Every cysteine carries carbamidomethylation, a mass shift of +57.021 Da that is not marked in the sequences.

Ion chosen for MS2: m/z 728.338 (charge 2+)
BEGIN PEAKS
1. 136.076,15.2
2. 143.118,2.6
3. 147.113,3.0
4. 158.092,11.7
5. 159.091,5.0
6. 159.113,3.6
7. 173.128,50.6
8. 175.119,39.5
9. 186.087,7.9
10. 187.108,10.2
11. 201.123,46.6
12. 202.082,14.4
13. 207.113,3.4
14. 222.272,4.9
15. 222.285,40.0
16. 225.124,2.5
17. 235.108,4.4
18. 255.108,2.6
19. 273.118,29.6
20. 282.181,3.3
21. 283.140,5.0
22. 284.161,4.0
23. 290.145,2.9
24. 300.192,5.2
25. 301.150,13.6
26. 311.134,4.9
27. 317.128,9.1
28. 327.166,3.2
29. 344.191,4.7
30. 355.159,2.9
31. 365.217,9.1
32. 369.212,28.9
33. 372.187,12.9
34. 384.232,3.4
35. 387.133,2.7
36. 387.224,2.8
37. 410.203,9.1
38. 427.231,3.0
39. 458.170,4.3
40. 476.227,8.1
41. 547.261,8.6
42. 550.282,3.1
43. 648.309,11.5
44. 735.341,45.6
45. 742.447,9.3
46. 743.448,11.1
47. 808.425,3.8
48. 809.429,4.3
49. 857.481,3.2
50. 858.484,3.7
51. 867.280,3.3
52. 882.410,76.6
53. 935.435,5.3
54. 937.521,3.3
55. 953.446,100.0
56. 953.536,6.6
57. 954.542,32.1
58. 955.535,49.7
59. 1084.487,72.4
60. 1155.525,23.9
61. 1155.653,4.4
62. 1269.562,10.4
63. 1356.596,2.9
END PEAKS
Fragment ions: 175.119 (y1) | 290.145 (y2) | 476.227 (y3) | 547.261 (y4) | 648.309 (y5) | 735.341 (y6) | 882.410 (y7) | 953.446 (y8) | 1084.487 (y9) | 1155.525 (y10) | 1269.562 (y11) | 1356.596 (y12) | 187.108 (b2) | 301.150 (b3) | 372.187 (b4) | 158.092 (y1-NH3) | 273.118 (y2-NH3) | 935.435 (y8-H2O) | 283.140 (b3-H2O) | 355.159 (b4-NH3) | 159.113 (a2) | 344.191 (a4) | 186.087 (int NA) | 202.082 (int SN) | 207.113 (int FS-CO) | 235.108 (int FS) | 317.128 (int NAM) | 159.091 (imm(W))
Plausible peptides:
1. VSNAMAFSTAWDR	secure
Elemental formula: C63H94N18O20S
Matched intensity: 58%
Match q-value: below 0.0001
Protein: Protein tolB (KK1_009178, A0A151TSH3)
Location: 320-332
Order not fixed by the main ion series: none
Probably mixed in: TVVSIPNGPSALAVK [z=2] - 147.113 (y1) | 201.123 (b2) | 300.192 (b3) | 387.224 (b4) | 742.447 (y8) | 953.536 (y10)

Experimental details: This sample is of Cajanus cajan origin. Leaf protein extraction, FASP digestion with trypsin, C18 stage-tip cleanup, LC-MS/MS on Q Exactive HF. The sample: material: leaf. The proteins were cleaved with trypsin. Analysis was carried out on Q Exactive HF.